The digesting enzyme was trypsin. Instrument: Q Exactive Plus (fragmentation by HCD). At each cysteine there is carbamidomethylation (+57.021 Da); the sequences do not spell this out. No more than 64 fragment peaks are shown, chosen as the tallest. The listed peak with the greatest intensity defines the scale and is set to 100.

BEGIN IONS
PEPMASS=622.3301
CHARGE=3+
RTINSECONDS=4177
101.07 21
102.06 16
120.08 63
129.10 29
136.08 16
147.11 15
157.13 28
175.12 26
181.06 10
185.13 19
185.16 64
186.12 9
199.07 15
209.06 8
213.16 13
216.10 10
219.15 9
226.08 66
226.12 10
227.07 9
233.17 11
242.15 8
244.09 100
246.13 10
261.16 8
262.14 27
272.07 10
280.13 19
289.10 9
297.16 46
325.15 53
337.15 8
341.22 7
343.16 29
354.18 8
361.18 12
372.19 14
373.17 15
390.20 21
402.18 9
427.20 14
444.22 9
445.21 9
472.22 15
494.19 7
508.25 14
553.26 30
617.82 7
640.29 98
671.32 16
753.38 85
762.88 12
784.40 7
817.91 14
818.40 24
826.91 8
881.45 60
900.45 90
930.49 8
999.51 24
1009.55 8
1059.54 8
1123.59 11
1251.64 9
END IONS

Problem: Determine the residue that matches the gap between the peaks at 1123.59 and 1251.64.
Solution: The gap comes to 128.05. The residue that fits is glutamine (Q), residue mass 128.06.

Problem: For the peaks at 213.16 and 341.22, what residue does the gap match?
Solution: The gap is 128.06, which matches glutamine (Q), residue mass 128.06.

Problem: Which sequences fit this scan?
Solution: LVQCIQNKPLYFADR, very high, 99%

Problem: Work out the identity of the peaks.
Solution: {"immonium Q": 101.07, "immonium F": 120.08, "immonium Y": 136.08, "y1": 175.12, "a2": 185.16, "b2": 213.16, "b3": 341.22, "y3": 361.18, "internal QCI": 402.18, "y4": 508.25, "y10-NH3 2+": 617.82, "y5": 671.32, "y12 2+": 762.88, "y6": 784.40, "y13-H2O 2+": 817.91, "y13-NH3 2+": 818.40, "y13 2+": 826.91, "y7": 881.45, "y8": 1009.55, "y9": 1123.59, "y10": 1251.64}

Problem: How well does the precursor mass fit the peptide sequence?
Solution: Calculated m/z: 622.3295; error: +1.0 ppm.